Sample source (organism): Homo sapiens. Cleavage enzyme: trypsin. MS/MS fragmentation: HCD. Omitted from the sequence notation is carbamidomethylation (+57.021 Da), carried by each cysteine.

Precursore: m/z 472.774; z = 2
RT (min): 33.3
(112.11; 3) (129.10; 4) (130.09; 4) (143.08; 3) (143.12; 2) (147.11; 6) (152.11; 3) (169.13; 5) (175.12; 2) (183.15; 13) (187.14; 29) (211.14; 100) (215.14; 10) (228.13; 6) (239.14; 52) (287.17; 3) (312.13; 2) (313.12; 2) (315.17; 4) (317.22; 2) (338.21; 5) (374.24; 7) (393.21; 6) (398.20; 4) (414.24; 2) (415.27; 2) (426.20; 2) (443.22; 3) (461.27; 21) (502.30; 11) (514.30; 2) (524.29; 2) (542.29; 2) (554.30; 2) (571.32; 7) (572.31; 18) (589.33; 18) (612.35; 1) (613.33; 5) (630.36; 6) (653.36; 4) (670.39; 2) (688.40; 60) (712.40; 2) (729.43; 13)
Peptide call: [+42.0106]-TIVQSGGIK
Chance of being right: 99%
Mods: acetylation on the N-terminus; Share of listed intensity explained: 47%; Cleavages seen: 6 of 8; Organism: Homo sapiens; Observed mass: 943.533 Da; Residues the ladder does not order: T1-I2, G7-I8
Explained peaks: [(129.10, "y1-H2O"), (130.09, "y1-NH3"), (147.11, "y1"), (228.13, "internal VQ"), (239.14, "b2-H2O"), (315.17, "internal VQS"), (317.22, "y3"), (338.21, "b3-H2O"), (374.24, "y4"), (461.27, "y5"), (571.32, "y6-H2O"), (572.31, "y6-NH3"), (589.33, "y6"), (670.39, "y7-H2O"), (688.40, "y7")]